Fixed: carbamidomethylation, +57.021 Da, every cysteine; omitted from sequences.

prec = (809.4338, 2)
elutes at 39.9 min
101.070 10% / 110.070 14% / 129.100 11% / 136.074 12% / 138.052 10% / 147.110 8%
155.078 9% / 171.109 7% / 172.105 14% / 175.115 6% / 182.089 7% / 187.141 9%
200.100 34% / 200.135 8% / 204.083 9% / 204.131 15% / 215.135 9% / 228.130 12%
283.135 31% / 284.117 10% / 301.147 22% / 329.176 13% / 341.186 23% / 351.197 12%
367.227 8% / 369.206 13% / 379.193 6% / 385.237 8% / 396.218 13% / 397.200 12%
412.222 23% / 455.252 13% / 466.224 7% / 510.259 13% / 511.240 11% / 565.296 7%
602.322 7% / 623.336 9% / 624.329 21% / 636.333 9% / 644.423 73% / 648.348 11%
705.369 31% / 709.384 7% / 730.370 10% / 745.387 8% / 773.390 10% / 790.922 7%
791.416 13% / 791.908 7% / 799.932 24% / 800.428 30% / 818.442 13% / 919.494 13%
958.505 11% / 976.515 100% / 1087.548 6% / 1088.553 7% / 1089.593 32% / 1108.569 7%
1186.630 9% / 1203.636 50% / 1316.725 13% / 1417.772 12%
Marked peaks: 147.110 y1; 204.131 y2; 341.186 y3; 412.222 y4; 648.348 y6; 705.369 y7; 818.442 y8; 919.494 y9; 976.515 y10; 1089.593 y11; 1203.636 y12; 602.322 y12(2+); 1316.725 y13; 1417.772 y14; 709.384 y14(2+); 200.100 b2; 301.147 b3; 129.100 y1-H2O; 958.505 y10-H2O; 1186.630 y12-NH3; 182.089 b2-H2O; 283.135 b3-H2O; 284.117 b3-NH3; 396.218 b4-H2O; 397.200 b4-NH3; 510.259 b5-H2O; 511.240 b5-NH3; 623.336 b6-H2O; 624.329 b6-NH3; 1088.553 b11-H2O; 101.070 a1; 172.105 a2; 799.932 precursor-H2O(2+); 800.428 precursor-NH3(2+); 171.109 internal IG; 187.141 internal TI-CO; 200.135 internal IN-CO; 215.135 internal TI; 228.130 internal IN; 329.176 internal TIN; 385.237 internal IGTI; 110.070 H immonium
Possible sequences: {"QATINIGTIGHVAHGK with an M+1 precursor": "90%"}
Molecular formula: C70H117N23O21
Explained intensity: 74%
Cleavages seen: 13 of 15
Precursor neutral mass: 1616.853 Da (M+1 peak)
Stretches of unproven order: Q1-A2, H11-V12

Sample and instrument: Sample: Homo sapiens. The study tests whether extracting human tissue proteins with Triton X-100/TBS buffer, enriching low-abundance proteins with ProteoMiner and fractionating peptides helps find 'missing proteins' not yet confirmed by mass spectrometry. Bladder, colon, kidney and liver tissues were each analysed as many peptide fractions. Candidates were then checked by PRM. The sample: material: liver tissue; method: LC-MS/MS, Q Exactive HF. The sample was digested using trypsin. Tandem mass spectra were obtained by HCD.